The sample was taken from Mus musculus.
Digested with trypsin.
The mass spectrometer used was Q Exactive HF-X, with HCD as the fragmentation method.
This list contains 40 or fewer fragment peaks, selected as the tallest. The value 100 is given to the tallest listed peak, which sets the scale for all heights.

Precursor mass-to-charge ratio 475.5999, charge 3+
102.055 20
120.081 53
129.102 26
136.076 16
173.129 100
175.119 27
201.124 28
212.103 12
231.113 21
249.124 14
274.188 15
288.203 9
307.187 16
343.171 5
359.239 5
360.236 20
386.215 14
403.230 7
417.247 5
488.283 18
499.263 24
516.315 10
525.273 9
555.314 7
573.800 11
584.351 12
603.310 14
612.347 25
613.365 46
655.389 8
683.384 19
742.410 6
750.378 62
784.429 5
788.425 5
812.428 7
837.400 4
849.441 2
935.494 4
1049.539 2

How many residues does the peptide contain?
Its length is 13 residues.

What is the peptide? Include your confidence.
RADVGLAEPLEVR
Match confidence: firm

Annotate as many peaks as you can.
{"102.055": "immonium E", "175.119": "y1", "274.188": "y2", "307.187": "y5^2", "343.171": "b3", "403.230": "y3", "499.263": "b5", "516.315": "y4", "584.351": "a6", "612.347": "b6", "613.365": "y5", "655.389": "a7", "683.384": "b7", "742.410": "y6", "784.429": "a8", "812.428": "b8"}
Probable co-eluting peptide: EFPNFDKQELR, 3+, precursor 474.91. Ions: y2 288.203, y3 417.247, y6 788.425, y7 935.494, y8 1049.539